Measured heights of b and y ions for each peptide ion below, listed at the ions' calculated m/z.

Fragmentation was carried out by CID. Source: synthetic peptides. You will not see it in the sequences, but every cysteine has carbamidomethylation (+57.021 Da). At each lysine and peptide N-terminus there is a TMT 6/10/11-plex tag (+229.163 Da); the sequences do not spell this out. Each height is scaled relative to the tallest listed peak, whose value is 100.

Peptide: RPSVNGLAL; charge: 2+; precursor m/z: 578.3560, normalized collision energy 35
203.139	4	y2
386.271	8	b1
392.237	9	b5(2+)
420.748	34	b6(2+)
477.290	100	b7(2+)
512.809	91	b8(2+)
570.356	11	b3
669.424	2	b4
770.441	6	y8
783.467	3	b5
840.489	7	b6
953.573	14	b7
1024.610	3	b8

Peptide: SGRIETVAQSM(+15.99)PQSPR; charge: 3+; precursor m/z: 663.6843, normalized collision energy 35
386.729	67	b5(2+)
487.262	33	y4
522.306	67	b8(2+)
584.315	100	y5
586.335	67	b9(2+)
629.851	33	b10(2+)
703.369	67	b11(2+)
818.383	33	y7

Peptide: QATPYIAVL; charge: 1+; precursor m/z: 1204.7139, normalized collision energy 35
358.229	5	b1
429.266	11	b2
530.314	47	b3
627.366	1	b4
675.408	3	y6
790.430	36	b5
903.514	68	b6
974.551	87	b7
1073.619	100	b8

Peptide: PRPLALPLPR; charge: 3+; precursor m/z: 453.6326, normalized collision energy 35
175.119	15	y1
241.658	26	y4(2+)
272.172	12	y2
290.692	3	b3(2+)
298.200	1	y5(2+)
333.719	10	y6(2+)
347.234	8	b4(2+)
382.753	26	b5(2+)
385.256	7	y3
438.787	10	y8(2+)
439.295	85	b6(2+)
482.309	100	y4
483.324	35	b2
487.821	40	b7(2+)
516.837	6	y9(2+)
544.363	72	b8(2+)
580.377	1	b3
592.889	14	b9(2+)
595.393	15	y5
666.430	17	y6
693.461	1	b4
764.498	10	b5
779.514	1	y7
876.567	15	y8
877.582	19	b6
1087.719	3	b8